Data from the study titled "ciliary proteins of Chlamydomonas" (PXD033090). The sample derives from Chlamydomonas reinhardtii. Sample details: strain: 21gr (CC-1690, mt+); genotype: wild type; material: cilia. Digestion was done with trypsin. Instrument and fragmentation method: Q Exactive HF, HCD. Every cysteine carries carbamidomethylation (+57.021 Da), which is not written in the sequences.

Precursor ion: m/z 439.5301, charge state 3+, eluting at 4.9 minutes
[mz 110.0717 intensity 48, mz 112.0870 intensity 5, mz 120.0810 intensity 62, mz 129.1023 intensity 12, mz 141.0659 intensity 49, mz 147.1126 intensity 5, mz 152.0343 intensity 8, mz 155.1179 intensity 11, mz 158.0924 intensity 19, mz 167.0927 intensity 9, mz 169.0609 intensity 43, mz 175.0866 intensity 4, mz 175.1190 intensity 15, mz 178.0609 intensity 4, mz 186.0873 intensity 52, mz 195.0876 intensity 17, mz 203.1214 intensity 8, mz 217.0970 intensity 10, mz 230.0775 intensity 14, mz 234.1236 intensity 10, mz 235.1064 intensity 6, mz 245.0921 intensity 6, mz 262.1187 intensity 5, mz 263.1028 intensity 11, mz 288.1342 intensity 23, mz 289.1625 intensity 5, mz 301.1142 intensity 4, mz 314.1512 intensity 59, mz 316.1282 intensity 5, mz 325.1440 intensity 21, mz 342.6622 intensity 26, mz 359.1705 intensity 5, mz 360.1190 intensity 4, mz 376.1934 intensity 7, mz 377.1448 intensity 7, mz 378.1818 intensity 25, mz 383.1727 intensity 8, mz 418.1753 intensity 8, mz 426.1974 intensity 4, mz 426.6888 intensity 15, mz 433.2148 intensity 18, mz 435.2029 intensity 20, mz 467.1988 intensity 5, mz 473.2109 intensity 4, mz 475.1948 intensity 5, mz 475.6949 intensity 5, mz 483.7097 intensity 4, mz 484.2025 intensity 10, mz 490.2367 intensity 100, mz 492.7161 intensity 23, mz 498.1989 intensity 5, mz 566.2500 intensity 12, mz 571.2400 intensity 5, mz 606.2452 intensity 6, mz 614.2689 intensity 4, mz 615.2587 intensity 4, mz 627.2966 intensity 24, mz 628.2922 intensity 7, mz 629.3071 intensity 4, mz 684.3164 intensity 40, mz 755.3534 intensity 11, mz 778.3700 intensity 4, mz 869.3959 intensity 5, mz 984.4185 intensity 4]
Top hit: ANFDNAGHGGSGGR
Chance of being right: 99%
Modifications: none; Bonds covered: 11 of 13; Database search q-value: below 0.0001; Observed mass: 1315.568 Da; Order not fixed by the main ion series: A1-N2
Fragment annotation:
| m/z | ion |
|---|---|
| 175.1190 | y(1) |
| 289.1625 | y(3) |
| 376.1934 | y(4) |
| 433.2148 | y(5) |
| 490.2367 | y(6) |
| 627.2966 | y(7) |
| 314.1512 | y(7)²⁺ |
| 684.3164 | y(8) |
| 342.6622 | y(8)²⁺ |
| 755.3534 | y(9) |
| 378.1818 | y(9)²⁺ |
| 869.3959 | y(10) |
| 435.2029 | y(10)²⁺ |
| 984.4185 | y(11) |
| 492.7161 | y(11)²⁺ |
| 566.2500 | y(12)²⁺ |
| 186.0873 | b(2) |
| 359.1705 | y(4)-NH3 |
| 473.2109 | y(6)-NH3 |
| 426.1974 | y(10)-H2O²⁺ |
| 426.6888 | y(10)-NH3²⁺ |
| 483.7097 | y(11)-H2O²⁺ |
| 484.2025 | y(11)-NH3²⁺ |
| 614.2689 | y(13)-H2O²⁺ |
| 169.0609 | b(2)-NH3 |
| 316.1282 | b(3)-NH3 |
| 158.0924 | a(2) |
| 167.0927 | internal GH-CO |
| 195.0876 | internal GH |
| 230.0775 | internal DN |
| 234.1236 | internal NF-CO |
| 235.1064 | internal FD-CO |
| 262.1187 | internal NF |
| 263.1028 | internal FD |
| 301.1142 | internal DNA |
| 377.1448 | internal NFD |
| 110.0717 | immonium H |
| 112.0870 | immonium R-NH3 |
| 120.0810 | immonium F |